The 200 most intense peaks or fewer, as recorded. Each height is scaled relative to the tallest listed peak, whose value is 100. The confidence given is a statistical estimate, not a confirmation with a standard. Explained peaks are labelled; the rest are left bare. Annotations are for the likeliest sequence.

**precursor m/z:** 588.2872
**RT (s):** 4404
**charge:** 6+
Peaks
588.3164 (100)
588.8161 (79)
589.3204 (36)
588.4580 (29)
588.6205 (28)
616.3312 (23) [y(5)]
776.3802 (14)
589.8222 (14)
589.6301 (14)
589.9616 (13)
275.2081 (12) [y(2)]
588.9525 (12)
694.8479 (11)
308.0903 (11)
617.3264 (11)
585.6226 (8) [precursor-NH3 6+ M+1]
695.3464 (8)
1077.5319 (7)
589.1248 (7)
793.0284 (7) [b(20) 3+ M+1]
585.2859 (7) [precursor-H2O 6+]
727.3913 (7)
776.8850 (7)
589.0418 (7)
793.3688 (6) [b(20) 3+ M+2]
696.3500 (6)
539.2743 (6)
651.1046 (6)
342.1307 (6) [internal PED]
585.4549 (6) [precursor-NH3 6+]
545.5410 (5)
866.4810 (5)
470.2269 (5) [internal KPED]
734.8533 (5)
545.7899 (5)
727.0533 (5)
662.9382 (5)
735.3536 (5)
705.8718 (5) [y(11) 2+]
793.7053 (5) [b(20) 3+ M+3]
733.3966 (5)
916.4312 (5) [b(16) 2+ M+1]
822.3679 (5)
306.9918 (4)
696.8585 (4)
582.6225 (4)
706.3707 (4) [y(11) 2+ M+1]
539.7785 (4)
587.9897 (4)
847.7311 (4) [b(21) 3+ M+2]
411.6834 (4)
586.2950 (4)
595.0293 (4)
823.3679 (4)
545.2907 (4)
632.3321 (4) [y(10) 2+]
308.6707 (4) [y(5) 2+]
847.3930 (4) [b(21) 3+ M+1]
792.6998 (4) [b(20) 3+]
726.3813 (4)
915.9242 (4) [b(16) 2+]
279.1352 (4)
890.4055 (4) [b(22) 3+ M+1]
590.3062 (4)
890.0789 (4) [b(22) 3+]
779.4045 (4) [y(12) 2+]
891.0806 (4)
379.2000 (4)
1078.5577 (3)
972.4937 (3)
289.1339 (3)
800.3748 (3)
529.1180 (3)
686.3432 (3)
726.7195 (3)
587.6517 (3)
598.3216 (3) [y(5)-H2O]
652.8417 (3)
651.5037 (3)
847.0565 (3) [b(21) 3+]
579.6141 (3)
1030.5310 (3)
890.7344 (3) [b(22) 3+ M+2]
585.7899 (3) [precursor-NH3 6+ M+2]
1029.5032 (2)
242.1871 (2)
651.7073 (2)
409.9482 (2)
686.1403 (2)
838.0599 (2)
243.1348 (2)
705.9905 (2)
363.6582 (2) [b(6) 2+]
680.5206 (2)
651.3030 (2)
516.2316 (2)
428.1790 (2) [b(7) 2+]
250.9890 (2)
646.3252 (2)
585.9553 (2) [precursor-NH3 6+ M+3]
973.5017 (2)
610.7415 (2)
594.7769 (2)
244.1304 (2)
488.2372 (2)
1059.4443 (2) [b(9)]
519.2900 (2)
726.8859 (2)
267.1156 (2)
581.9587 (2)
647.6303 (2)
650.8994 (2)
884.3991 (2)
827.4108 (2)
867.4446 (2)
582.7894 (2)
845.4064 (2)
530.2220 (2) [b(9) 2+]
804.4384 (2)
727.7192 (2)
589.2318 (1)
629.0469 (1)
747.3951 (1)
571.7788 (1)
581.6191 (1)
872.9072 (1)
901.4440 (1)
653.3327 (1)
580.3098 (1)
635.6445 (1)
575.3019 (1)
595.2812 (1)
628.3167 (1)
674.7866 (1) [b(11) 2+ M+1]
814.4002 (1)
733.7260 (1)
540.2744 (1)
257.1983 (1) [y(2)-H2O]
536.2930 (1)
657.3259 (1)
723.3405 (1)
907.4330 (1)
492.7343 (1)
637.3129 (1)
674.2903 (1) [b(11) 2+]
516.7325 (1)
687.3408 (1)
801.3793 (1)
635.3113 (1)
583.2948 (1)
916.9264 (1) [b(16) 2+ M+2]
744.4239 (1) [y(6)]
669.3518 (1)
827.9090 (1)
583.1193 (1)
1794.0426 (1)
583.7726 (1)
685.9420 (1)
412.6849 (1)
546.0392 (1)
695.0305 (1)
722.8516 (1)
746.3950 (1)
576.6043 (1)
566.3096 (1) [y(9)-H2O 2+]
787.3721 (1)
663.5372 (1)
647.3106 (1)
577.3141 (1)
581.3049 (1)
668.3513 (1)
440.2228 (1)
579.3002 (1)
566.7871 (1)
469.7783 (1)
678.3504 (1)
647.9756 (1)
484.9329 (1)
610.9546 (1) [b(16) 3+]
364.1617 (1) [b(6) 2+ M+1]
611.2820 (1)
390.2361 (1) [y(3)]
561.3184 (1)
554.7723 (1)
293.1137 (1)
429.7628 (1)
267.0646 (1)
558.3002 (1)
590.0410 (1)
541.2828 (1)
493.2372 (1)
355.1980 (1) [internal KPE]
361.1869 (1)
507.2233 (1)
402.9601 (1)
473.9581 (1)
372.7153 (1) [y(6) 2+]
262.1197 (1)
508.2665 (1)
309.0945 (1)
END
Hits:
- TDKEHDEGFC(cam)KPSIVSHFFNYEIKPEDKK [0.90]
Modifications: carbamidomethylation on C10; Error: +2.2 ppm; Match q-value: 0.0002; Stretches of unproven order: T1-D6, G8-F9, C10-K11, P12-S16, P25-E26

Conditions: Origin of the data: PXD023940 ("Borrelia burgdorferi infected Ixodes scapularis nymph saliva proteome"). Sample conditions: organism: Ixodes scapularis; material: saliva. Proteins were subjected to digestion with trypsin. The measurements were made on Q Exactive.